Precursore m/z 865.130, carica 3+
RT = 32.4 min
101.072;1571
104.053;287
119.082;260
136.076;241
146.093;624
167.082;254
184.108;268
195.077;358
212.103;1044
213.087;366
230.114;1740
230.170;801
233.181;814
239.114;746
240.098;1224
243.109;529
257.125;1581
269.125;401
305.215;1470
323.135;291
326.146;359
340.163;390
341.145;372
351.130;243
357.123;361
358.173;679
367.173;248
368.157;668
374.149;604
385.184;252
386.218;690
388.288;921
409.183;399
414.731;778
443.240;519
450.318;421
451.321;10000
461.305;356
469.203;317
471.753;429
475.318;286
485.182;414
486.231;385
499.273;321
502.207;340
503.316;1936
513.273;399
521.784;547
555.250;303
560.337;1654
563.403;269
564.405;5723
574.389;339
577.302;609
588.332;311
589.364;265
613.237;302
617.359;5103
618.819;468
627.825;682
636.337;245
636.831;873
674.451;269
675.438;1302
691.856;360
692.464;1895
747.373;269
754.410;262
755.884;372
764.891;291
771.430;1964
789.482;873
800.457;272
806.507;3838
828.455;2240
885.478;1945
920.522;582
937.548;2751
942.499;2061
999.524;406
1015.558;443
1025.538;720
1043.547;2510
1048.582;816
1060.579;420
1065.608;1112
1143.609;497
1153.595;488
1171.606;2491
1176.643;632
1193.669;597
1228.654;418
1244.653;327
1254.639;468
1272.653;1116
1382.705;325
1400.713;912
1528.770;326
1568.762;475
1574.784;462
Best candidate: [+304.2071]-PTGGPGGGGTQTQQQMNQLK[+304.2071] (high, 99%)
Modifications: a TMTpro tag on the N-terminus and a TMTpro tag on K20
Chemical formula: C96[13C]14H183N29[15N]4O36S
Calculated mass: 2592.3575 Da
Bonds covered: 17 of 19
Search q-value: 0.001
Source protein: Probable ATP-dependent RNA helicase DDX6 (DDX6, P26196)
Species: Homo sapiens
Neutral mass: 2592.368 Da
Residues whose order the peaks leave open: P1-T2, P5-G6
Peak assignments: 101.07 imm. Q; 104.05 imm. M; 212.10 internal GGP; 230.11 internal TQ; 243.11 internal NQ; 257.13 internal QQ; 269.13 internal GGPG; 305.22 cleaved tag; 326.15 internal PGGGG; 340.16 internal QTQ-H2O; 358.17 internal QTQ; 374.15 internal QMN; 385.18 internal QQQ; 451.32 y1; 475.32 a2; 486.23 internal QTQQ; 502.21 internal QQMN; 503.32 b2; 560.34 b3; 564.41 y2; 589.36 a4; 617.36 b4; 674.45 y3-H2O; 675.44 y3-NH3; 692.46 y3; 771.43 b6; 789.48 y4-NH3; 800.46 a7; 806.51 y4; 828.46 b7; 885.48 b8; 920.52 y5-NH3; 937.55 y5; 942.50 b9; 1025.54 b10-H2O; 1043.55 b10; 1048.58 y6-NH3; 1065.61 y6; 1143.61 a11; 1153.60 b11-H2O; 1171.61 b11; 1176.64 y7-NH3; 1193.67 y7; 1244.65 a12; 1254.64 b12-H2O; 1272.65 b12; 1382.71 b13-H2O; 1400.71 b13; 1528.77 b14

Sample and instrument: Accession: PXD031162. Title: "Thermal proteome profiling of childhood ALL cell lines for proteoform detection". Biological source: Homo sapiens. Digested with trypsin. Acquisition details: instrument Q Exactive HF, fragmentation HCD.